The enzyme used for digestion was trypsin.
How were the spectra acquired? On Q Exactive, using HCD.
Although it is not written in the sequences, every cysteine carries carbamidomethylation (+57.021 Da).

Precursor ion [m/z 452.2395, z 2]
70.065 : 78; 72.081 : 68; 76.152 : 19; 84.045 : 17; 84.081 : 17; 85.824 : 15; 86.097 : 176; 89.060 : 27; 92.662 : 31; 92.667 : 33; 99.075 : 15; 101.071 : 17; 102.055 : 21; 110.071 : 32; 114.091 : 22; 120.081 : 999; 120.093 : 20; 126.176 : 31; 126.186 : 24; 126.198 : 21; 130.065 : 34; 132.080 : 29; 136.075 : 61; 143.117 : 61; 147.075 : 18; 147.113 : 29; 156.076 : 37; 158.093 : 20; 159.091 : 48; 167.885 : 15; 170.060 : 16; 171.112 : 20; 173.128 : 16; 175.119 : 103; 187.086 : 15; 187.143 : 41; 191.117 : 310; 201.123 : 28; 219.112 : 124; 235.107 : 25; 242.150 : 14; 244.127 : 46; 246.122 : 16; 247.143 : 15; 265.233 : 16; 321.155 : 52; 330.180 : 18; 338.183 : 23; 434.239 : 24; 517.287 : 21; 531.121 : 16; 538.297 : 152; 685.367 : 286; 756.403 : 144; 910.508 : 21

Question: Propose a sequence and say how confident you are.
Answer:
#1 FAFSLYR (prob. 0.98)

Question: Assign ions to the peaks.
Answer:
mz,ion
175.12,y1
338.18,y2
538.30,y4
685.37,y5
756.40,y6
219.11,b2
158.09,y1-NH3
321.16,y2-NH3
434.24,y3-NH3
191.12,a2
173.13,int SL-CO
201.12,int SL
235.11,int FS
86.10,immonium L/I
120.08,immonium F
136.08,immonium Y

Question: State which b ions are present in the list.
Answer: b2.

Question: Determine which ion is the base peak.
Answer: At m/z 120.081 the ion is immonium F, which denotes the immonium ion of phenylalanine.

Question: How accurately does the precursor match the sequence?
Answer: The error is -0.7 ppm, given a calculated m/z of 452.2398.

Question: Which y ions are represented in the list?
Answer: y1, y2, y4, y5 and y6.